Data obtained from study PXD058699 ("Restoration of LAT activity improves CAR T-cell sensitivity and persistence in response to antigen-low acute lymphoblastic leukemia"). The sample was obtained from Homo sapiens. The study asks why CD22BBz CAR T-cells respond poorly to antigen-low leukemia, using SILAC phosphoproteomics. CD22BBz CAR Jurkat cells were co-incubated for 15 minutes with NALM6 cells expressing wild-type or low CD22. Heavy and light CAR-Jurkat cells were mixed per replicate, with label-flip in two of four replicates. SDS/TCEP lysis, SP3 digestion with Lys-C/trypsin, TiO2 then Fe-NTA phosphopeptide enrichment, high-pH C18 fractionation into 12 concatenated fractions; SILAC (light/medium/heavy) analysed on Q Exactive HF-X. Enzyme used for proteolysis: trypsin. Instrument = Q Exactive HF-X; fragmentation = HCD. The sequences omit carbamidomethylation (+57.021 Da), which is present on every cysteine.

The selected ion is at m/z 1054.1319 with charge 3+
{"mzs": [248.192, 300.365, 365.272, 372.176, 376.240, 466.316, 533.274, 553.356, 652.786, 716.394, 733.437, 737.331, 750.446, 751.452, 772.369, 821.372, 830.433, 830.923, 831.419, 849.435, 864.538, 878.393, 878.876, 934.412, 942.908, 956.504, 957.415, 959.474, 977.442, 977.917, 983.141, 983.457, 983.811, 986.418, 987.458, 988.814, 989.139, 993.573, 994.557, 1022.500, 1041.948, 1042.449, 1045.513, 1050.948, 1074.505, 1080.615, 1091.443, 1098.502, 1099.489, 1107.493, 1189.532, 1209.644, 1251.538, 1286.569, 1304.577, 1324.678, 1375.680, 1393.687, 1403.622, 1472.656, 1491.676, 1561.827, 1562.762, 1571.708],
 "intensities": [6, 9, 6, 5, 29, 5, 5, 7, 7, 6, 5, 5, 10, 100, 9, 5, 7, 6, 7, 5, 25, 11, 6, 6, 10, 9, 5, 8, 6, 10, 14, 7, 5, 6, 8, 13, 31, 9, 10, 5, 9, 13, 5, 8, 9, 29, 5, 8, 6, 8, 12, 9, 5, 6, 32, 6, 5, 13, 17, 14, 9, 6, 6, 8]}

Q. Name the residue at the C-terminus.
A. K, that is, lysine.

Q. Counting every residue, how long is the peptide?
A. 27 residues.

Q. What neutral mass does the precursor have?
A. A neutral mass of 3159.374 Da follows from (m/z − 1.00728) × 3.

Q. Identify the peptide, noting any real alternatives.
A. VNR(+6)PGWNEDDDVS(ph)VS(ph)DESELPTSTTLK(+4) (99%)

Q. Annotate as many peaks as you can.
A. 365.272 is y3+, 376.240 is b3+, 466.316 is y4+, 553.356 is y5+, 652.786 is b11++, 716.394 is b6+, 733.437 is y7-H2O+, 737.331 is y13-H2O++, 751.452 is y7+, 830.433 is b7+, 864.538 is y8+, 959.474 is b8+, 977.917 is y17-NH3++, 986.418 is y17++, 993.573 is y9+, 1074.505 is b9+, 1080.615 is y10+, 1189.532 is b10+, 1209.644 is y11+, 1286.569 is b11-H2O+, 1304.577 is b11+, 1324.678 is y12+, 1393.687 is y13-H3PO4+, 1403.622 is b12+, 1472.656 is b13-H3PO4+, 1491.676 is y13+, 1571.708 is b14-H3PO4+